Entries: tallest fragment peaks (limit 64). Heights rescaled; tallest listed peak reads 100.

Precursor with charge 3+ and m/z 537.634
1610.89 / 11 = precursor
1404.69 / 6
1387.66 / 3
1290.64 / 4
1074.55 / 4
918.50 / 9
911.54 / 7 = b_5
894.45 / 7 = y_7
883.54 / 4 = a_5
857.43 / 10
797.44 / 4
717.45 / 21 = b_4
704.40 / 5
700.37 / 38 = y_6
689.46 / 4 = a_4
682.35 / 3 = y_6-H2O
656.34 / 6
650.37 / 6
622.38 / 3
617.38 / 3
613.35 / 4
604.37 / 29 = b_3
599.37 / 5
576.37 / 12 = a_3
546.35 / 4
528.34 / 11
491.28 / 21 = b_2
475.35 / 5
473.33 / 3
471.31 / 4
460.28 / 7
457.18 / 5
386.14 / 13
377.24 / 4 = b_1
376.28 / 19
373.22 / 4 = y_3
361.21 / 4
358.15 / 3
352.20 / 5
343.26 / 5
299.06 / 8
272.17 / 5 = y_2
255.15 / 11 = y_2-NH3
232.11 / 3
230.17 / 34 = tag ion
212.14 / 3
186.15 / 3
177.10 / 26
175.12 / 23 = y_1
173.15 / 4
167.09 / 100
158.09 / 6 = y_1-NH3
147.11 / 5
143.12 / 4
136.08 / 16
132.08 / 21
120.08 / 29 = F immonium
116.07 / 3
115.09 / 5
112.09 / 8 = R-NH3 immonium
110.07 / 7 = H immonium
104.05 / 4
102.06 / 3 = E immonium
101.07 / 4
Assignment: (tmt)-FNLLH(cam)PTETPR
ID confidence: strong
Chemical formula: C70[13C]4H116N19[15N]O20 | Bond coverage: 8 of 10 | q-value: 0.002 | Source protein: Pyruvate dehydrogenase E1 component (pdhA, Q59097) | Residues: 782-792 | Neutral mass: 1609.880 Da | Order not fixed by the main ion series: P6-E8

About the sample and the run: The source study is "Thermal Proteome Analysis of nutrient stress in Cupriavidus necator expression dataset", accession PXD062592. The sample was obtained from Cupriavidus necator H16. Sample conditions: strain: H16; material: cells. enzyme=trypsin. The instrument used was Q Exactive. The peak lists were processed by MaxQuant, which moves fragments of known charge to their 1+ m/z.